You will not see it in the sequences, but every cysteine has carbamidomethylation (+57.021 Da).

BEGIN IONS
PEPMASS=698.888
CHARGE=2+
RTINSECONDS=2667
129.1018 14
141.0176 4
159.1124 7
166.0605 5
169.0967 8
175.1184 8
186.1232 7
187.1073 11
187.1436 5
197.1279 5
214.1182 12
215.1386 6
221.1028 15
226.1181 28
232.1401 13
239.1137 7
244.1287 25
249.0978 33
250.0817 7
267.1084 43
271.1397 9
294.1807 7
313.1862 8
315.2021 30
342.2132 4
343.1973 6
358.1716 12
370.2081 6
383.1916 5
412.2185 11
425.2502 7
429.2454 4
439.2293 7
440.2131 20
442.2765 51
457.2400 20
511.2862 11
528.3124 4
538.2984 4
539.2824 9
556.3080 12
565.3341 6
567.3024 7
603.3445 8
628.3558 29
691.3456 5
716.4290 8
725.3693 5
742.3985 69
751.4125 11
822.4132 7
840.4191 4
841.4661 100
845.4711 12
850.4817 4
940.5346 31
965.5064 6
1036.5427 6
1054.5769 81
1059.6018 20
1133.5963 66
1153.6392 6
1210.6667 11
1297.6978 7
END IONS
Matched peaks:
* 175.1184 = y1 +R
* 232.1401 = y2 +G
* 442.2765 = y4 +PI
* 628.3558 = y5 +W
* 742.3985 = y6 +N
* 841.4661 = y7 +V
* 940.5346 = y8 +V
* 1054.5769 = y9 +N
* 1153.6392 = y10 +V
* 1210.6667 = y11 +G
* 1297.6978 = y12 +S
* 187.1073 = b2 +VS
* 244.1287 = b3 +G
* 343.1973 = b4 +V
* 457.2400 = b5 +N
* 556.3080 = b6 +V
* 425.2502 = y4-NH3
* 725.3693 = y6-NH3
* 169.0967 = b2-H2O
* 226.1181 = b3-H2O
* 439.2293 = b5-H2O
* 440.2131 = b5-NH3
* 538.2984 = b6-H2O
* 539.2824 = b6-NH3
* 751.4125 = b8-H2O
* 159.1124 = a2
* 315.2021 = a4
* 429.2454 = a5
* 528.3124 = a6
* 186.1232 = VN-CO internal
* 214.1182 = VN internal
* 271.1397 = GVN internal
* 313.1862 = VNV internal
* 358.1716 = SGVN internal
* 370.2081 = GVNV internal
Proposed peptide: VSGVNVVNWPIGR
Confidence in the match: confident
Mods: none; Molecular formula: C63H101N19O17; Intensity explained: 66%; Backbone bonds with an ion: 11 of 12; Measured neutral mass: 1395.761 Da; Residues the ladder does not order: P10-I11

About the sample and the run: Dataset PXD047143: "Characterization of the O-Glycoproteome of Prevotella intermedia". The sample comes from Prevotella intermedia ATCC 25611 = DSM 20706. Sample details: strain: ATCC 25611. The peptides come from proteins digested with trypsin. MS/MS acquired on Orbitrap Fusion Lumos.